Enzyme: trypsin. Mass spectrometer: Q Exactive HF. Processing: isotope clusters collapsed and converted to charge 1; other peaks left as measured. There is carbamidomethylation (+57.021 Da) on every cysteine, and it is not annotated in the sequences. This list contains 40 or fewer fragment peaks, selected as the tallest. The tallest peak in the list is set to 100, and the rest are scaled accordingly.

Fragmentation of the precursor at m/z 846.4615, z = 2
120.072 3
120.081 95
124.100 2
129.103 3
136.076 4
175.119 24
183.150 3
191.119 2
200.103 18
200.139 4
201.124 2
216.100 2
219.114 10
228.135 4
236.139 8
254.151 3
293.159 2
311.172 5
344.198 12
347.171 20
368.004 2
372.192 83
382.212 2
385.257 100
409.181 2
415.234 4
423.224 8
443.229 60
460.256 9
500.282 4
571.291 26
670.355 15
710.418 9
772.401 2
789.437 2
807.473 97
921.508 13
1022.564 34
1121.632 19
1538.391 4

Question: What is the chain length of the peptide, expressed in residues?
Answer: 15 amino acid residues.

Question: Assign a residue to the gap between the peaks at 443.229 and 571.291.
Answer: Observed 128.062, residue mass 128.059, matched to glutamine (Q).

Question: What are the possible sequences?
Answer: [Gln->pyro-Glu]-QLFAQVTNPPIDPIR
Match probability: 0.99
Other possibilities: none in contention

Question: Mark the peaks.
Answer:
- y1 +R, 175.119
- y3 +PI, 385.257
- y4 +D, 500.282
- y6 +PI, 710.418
- y7 +P, 807.473
- y8 +N, 921.508
- y9 +T, 1022.564
- y10 +V, 1121.632
- b3 +[Gln->pyro-Glu]-QLF, 372.192
- b4 +A, 443.229
- b5 +Q, 571.291
- b6 +V, 670.355
- a3, 344.198
- a4, 415.234
- int(FA-CO), 191.119
- int(AQ), 200.103
- int(QV-CO), 200.139
- int(VT), 201.124
- int(TN), 216.100
- int(FA), 219.114
- int(QV), 228.135
- int(FAQ), 347.171
- int(PPID), 423.224
- int(LFAQ), 460.256
- Imm-F, 120.081

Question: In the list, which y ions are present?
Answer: y1, y3, y4, y6, y7, y8, y9 and y10.

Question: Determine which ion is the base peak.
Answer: The m/z 385.257 peak is y3, meaning the last 3 residues (PIR), charge 1+.